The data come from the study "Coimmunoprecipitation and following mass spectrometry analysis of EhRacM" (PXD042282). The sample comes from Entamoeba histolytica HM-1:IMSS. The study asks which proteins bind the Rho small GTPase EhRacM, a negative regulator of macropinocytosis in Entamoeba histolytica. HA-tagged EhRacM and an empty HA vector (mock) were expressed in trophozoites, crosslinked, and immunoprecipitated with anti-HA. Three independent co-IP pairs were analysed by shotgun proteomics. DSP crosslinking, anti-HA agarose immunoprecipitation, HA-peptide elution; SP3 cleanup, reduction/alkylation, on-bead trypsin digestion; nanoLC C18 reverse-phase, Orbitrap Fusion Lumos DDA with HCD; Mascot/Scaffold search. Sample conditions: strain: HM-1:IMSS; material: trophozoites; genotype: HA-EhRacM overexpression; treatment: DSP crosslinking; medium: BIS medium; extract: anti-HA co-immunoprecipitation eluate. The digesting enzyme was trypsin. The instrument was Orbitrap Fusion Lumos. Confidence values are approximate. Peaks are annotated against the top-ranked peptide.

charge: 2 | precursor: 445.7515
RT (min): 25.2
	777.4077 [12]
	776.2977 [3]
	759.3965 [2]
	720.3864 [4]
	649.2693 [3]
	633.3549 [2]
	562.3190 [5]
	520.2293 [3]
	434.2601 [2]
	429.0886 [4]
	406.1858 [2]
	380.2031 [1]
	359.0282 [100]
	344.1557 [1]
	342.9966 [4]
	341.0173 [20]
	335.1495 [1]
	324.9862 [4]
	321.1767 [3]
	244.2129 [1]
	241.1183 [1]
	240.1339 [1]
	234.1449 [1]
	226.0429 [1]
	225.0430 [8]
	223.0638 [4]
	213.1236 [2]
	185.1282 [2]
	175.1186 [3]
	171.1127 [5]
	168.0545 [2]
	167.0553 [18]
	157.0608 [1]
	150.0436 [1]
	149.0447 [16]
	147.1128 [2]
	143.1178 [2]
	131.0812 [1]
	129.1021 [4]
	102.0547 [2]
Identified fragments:
m/z 147.1128: y1+
m/z 234.1449: y2+
m/z 321.1767: y3+
m/z 434.2601: y4+
m/z 562.3190: y6+
m/z 633.3549: y7+
m/z 720.3864: y8+
m/z 777.4077: y9+
m/z 171.1127: b2+
m/z 129.1021: y1-H2O+
m/z 759.3965: y9-H2O+
m/z 380.2031: y9-H2O++
m/z 240.1339: b3-H2O+
m/z 143.1178: a2+
Suggested sequence: IGSAGAISSK
Conf.: 99%
Elemental formula: C37H67N11O14; Theoretical neutral mass: 889.4869 Da; Mass error: +1.7 ppm; Intensity explained: 18%; Backbone bonds with an ion: 8 of 9; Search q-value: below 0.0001; Neutral mass: 889.488 Da